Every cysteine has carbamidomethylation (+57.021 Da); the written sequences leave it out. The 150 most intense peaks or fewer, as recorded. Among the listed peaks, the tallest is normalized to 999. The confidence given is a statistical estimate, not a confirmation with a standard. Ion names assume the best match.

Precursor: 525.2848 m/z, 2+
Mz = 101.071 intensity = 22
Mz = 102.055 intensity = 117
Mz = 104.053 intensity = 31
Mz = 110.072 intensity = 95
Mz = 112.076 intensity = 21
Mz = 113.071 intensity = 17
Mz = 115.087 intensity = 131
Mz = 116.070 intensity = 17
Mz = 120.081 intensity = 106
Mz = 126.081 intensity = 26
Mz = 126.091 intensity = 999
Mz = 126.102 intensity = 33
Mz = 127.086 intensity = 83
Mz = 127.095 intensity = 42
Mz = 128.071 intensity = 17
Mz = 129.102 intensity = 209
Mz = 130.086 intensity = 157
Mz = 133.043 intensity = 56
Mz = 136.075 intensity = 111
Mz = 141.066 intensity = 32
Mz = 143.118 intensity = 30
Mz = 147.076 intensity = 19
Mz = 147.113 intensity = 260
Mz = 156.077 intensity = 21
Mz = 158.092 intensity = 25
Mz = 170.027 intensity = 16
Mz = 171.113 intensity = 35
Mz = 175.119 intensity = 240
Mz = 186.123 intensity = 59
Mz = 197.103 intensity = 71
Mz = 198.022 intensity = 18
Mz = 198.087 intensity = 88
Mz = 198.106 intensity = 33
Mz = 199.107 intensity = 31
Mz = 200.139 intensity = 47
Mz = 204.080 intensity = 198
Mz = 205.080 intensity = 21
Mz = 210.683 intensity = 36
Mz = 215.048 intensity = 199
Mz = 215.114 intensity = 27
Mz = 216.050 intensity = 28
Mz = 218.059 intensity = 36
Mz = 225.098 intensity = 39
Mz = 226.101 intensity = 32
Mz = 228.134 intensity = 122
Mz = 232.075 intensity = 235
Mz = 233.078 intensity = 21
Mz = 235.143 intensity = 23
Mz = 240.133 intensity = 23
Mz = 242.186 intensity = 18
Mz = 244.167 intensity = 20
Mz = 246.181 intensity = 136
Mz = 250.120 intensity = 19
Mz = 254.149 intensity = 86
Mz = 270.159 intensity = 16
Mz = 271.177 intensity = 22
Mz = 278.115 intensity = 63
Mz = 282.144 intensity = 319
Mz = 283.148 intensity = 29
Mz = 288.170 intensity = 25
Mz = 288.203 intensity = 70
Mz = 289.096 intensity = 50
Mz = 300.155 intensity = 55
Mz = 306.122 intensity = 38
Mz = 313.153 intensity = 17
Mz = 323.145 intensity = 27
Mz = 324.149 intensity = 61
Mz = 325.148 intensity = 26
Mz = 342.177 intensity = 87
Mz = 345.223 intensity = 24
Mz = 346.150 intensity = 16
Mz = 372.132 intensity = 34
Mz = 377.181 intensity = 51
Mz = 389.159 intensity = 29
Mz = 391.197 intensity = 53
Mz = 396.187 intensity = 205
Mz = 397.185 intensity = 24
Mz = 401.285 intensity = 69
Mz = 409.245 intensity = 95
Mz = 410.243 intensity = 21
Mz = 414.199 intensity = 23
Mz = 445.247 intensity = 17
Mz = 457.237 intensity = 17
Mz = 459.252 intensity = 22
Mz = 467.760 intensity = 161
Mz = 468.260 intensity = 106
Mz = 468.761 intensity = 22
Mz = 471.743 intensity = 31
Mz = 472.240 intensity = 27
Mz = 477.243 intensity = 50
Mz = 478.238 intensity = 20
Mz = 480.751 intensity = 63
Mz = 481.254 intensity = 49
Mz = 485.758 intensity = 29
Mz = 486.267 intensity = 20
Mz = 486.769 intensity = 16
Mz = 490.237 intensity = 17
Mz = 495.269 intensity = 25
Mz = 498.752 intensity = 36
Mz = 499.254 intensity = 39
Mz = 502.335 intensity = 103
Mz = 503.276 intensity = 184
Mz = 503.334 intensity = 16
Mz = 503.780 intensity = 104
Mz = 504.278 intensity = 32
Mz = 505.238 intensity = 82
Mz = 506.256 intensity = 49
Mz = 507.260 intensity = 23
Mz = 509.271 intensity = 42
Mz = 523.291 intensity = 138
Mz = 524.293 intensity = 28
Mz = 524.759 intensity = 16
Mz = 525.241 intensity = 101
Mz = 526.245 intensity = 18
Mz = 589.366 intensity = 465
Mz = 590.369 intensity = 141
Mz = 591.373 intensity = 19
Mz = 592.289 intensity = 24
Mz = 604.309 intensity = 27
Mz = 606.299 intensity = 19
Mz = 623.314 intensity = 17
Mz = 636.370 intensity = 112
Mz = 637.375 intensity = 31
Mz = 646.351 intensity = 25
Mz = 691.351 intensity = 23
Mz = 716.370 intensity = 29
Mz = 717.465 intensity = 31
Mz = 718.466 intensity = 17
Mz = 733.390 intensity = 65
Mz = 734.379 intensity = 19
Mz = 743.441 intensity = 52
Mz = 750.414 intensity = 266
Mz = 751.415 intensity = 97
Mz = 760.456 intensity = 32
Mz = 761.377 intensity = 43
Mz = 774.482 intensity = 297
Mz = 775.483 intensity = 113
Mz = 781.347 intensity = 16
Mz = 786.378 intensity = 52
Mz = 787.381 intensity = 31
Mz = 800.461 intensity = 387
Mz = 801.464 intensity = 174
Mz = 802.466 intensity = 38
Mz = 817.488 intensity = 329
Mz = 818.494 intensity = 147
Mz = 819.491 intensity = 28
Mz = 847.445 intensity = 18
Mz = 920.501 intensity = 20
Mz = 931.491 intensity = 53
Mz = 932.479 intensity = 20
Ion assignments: 147.113 is y1; 246.181 is y2; 409.245 is y3; 523.291 is y4; 636.370 is y5; 750.414 is y6; 300.155 is b2; 414.199 is b3; 129.102 is y1-H2O; 130.086 is y1-NH3; 506.256 is y4-NH3; 733.390 is y6-NH3; 282.144 is b2-H2O; 396.187 is b3-H2O; 509.271 is b4-H2O; 623.314 is b5-H2O; 786.378 is b6-H2O; 102.055 is a1; 342.177 is int(NLN); 377.181 is int(NYV); 391.197 is int(LNY); 505.238 is int(NLNY); 126.091 is imm K(ac)-NH3; 136.075 is imm Y; 143.118 is imm K(ac); 127.095 is imm K(ac)-NH3 M+1; 283.148 is b2-H2O M+1; 507.260 is y4-NH3 M+1; 524.293 is y4 M+1; 637.375 is y5 M+1; 751.415 is y6 M+1; 787.381 is b6-H2O M+1
Possible sequences:
1. EK[+42.0106]NLNYVK, very high, 99%
Mods: acetylation on K2 | Formula: C47H76N12O15 | Bond coverage: 6 of 7 | Protein match: Succinate--CoA ligase [ADP-forming] subunit beta 1 (sucC1, Q9KY56) | Position in protein: 240-247 | Protein's organism: Streptomyces coelicolor | Precursor neutral mass: 1048.555 Da

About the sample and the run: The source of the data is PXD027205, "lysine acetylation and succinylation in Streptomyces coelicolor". The sample under study is from Streptomyces coelicolor. Experimental condition: strain: M145; material: mycelium cells; medium: TSB with 50 mM glucose; time: log phase, 2 days. Peptides were produced with trypsin as the protease. Data were collected with HCD fragmentation on Q Exactive HF-X.